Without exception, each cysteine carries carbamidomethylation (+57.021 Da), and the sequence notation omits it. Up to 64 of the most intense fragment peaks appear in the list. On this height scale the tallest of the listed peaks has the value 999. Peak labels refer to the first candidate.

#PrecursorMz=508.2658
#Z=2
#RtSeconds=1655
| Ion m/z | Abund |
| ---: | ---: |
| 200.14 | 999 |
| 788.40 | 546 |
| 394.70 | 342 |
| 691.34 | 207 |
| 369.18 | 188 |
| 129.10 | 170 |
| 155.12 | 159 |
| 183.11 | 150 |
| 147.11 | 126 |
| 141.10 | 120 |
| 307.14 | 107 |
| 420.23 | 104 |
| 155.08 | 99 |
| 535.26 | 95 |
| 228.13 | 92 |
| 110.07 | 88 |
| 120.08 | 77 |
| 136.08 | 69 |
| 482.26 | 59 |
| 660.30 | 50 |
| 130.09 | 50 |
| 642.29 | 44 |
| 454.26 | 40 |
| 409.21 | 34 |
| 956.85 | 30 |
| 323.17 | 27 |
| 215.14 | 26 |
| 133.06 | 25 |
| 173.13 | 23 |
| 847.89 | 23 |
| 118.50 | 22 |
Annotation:
147.11  y1 +K
307.14  y2 +C
420.23  y3 +L
535.26  y4 +D
691.34  y6 +GV
788.40  y7 +P
394.70  y7²⁺
228.13  b2 +NI
129.10  y1-H2O
130.09  y1-NH3
200.14  a2
155.08  int(PG)
369.18  int(PGVD)
482.26  int(PGVDL)
642.29  int(PGVDLC)
Leading candidate: NIPGVDLCK (prob. 0.99)
Modifications: only the fixed ones
Elemental formula: C43H74N12O14S
Precursor error: +0.2 ppm
Cleavages seen: 6 of 8
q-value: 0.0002
Observed mass: 1014.517 Da

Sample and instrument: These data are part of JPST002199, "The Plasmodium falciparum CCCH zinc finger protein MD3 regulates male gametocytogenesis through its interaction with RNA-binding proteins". BioID proximity labelling in gametocytes, streptavidin enrichment of biotinylated proteins, then LC-MS/MS proteomics. The sample: organism: Plasmodium falciparum. Peptides were generated by digestion with trypsin. Fragmentation: HCD.